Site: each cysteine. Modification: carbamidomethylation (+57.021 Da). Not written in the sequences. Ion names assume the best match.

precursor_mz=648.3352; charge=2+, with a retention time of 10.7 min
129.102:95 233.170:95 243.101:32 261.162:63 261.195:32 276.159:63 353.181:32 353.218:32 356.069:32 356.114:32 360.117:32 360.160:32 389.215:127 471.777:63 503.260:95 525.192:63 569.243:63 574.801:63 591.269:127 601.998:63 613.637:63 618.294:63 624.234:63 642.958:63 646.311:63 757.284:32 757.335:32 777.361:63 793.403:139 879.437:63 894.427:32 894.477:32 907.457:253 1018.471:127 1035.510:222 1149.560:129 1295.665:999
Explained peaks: 1295.665 p | 907.457 y7 | 1035.510 y8 | 793.403 y6 | 1149.560 b9 | 389.215 b3 | 1018.471 y8-NH3 | 129.102 y1-H2O | 503.260 b4 | 261.162 b2 | 276.159 y2 | 574.801 y9++
Putative IDs:
- FLQNPEKYEK (99%)
Mods: none; Chemical formula: C60H90N14O18; Error: +0.1 ppm; Explained intensity: 65%; Bonds covered: 6 of 9; Residues the ladder does not order: P5-Y8

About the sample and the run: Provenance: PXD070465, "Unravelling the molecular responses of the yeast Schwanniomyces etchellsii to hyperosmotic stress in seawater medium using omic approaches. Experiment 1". Sample details: organism: Schwanniomyces etchellsii; strain: CECT 11406; material: yeast cells. The proteins were cleaved with trypsin. Which instrument? TripleTOF 6600+.